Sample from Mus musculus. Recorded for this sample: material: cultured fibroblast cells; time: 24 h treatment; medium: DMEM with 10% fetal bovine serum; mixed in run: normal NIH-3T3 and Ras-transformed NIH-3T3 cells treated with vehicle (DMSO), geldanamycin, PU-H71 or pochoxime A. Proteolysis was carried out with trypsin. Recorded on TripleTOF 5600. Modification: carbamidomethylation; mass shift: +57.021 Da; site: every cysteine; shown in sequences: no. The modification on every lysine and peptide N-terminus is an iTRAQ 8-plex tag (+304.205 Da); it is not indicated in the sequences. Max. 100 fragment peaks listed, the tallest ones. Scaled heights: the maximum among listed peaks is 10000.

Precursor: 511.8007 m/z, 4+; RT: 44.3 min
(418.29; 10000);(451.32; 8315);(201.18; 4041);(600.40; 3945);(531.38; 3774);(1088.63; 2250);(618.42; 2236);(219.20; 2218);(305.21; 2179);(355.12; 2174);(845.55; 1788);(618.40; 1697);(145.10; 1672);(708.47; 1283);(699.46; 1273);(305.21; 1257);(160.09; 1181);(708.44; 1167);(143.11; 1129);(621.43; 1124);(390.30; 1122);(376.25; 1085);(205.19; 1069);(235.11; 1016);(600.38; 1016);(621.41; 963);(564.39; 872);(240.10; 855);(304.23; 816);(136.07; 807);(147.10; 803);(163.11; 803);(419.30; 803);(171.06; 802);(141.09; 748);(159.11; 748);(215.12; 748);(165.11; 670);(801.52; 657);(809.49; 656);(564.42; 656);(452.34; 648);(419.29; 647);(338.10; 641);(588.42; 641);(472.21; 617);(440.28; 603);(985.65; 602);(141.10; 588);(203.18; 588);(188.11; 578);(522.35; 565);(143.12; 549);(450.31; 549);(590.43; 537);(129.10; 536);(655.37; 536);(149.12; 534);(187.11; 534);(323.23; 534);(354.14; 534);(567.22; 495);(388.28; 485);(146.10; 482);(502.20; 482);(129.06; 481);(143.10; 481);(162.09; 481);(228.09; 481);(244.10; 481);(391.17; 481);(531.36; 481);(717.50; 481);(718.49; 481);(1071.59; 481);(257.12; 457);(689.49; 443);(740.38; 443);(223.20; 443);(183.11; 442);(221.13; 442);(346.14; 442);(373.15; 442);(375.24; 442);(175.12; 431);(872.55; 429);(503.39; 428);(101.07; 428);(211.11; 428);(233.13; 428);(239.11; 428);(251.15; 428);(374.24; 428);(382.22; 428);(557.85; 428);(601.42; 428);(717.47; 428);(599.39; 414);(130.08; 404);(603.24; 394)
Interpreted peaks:
m/z 305.21: cleaved tag
m/z 390.30: a1
m/z 418.29: b1
m/z 451.32: y1
m/z 503.39: a2
m/z 531.38: b2
m/z 564.39: y2
m/z 590.43: a3
m/z 600.40: b3-H2O
m/z 618.42: b3
m/z 621.41: y3
m/z 655.37: y9-H2O 2+
m/z 699.46: b4-H2O
m/z 708.44: y4
m/z 717.47: b4
m/z 809.49: y5
m/z 845.55: b5
m/z 1071.59: y7
m/z 1088.63: b7
Call: LLSVQQDFTSGLK
Chance of being right: 0.99
Modified residues: only the fixed ones | Chemical formula: C78[13C]14H154N22[15N]2O27 | Calculated monoisotopic mass: 2043.1826 Da | Explained intensity: 42% | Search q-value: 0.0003 | Species: Mus musculus | Measured neutral mass: 2043.174 Da | Order not shown by the fragments: none